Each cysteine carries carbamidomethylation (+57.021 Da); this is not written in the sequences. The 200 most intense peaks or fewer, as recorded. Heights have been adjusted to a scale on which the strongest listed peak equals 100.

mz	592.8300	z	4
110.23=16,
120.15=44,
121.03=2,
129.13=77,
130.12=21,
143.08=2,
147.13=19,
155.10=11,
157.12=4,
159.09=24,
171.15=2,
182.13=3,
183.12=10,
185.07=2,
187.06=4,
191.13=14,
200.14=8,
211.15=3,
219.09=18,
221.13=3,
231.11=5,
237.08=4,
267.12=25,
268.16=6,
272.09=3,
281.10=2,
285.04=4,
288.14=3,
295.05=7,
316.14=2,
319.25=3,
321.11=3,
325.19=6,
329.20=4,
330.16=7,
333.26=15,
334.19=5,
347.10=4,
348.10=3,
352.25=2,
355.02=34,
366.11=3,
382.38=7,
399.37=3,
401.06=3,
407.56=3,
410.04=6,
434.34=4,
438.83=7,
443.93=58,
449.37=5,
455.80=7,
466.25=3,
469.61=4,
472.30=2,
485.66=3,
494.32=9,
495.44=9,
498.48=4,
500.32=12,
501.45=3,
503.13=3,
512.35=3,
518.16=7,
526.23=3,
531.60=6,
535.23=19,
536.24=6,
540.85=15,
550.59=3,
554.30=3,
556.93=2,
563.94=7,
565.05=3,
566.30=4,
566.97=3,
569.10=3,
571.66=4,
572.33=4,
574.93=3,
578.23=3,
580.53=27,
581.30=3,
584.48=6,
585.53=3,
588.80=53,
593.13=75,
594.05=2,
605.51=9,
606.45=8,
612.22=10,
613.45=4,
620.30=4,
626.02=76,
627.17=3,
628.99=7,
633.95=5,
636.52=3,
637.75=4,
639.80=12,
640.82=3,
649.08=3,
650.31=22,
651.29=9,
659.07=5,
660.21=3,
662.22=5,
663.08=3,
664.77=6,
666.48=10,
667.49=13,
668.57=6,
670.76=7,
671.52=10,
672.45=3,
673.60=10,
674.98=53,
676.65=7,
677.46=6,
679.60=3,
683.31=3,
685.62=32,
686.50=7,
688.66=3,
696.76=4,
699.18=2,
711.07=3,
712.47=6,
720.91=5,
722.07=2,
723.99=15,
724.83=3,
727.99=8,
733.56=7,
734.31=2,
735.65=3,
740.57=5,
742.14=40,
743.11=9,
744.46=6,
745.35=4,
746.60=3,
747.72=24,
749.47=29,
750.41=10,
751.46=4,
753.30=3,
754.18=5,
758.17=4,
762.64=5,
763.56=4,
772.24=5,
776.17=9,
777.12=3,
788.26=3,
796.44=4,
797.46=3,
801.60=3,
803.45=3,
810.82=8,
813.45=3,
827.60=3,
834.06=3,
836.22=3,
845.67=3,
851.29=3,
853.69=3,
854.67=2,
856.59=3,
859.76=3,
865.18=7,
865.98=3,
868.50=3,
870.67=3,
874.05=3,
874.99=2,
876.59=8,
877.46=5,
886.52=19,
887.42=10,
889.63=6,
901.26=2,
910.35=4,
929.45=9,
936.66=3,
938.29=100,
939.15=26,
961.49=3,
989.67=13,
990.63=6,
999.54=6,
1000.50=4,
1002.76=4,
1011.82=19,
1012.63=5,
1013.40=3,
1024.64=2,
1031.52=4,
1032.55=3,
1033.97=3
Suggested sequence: KAFFPARPPFPLLHVDTTWK (confidence 99%)
PTMs: none; Cleavages seen: 14 of 19; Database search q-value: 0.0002; Source protein: Sulfate adenylyltransferase subunit 2 (cysD, A0A7Y7URB4); Protein positions: 47-66; Order not fixed by the main ion series: P5-R7, P8-F10, P11-L12
Annotated peaks:
147.13  y1 +K
333.26  y2 +W
434.34  y3 +T
535.23  y4 +T
650.31  y5 +D
749.47  y6 +V
886.52  y7 +H
443.93  y7^2
999.54  y8 +L
500.32  y8^2
605.51  y10^2 +PL
776.17  y13^2 +PPF
938.29  y16^2 +PAR
626.02  y16^3
1011.82  y17^2 +F
674.98  y17^3
723.99  y18^3 +F
747.72  y19^3 +A
200.14  b2 +KA
494.32  b4 +FF
580.53  b10^2
685.62  b12^2 +PL
742.14  b13^2 +L
540.85  b14^3 +H
612.22  b16^3 +VD
129.13  y1-H2O
183.12  b2-NH3
110.23  H immonium
120.15  F immonium
159.09  W immonium
536.24  y4 isotope
651.29  y5 isotope
750.41  y6 isotope
887.42  y7 isotope
1000.50  y8 isotope

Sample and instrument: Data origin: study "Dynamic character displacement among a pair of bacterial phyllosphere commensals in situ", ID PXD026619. Organisms in this study: Rhizobium sp. Leaf68 and Sphingomonas sp. Leaf257. The protease here was trypsin. Instrument: Orbitrap Fusion; fragmentation: HCD. Expect fragment mass errors of up to 0.5 m/z.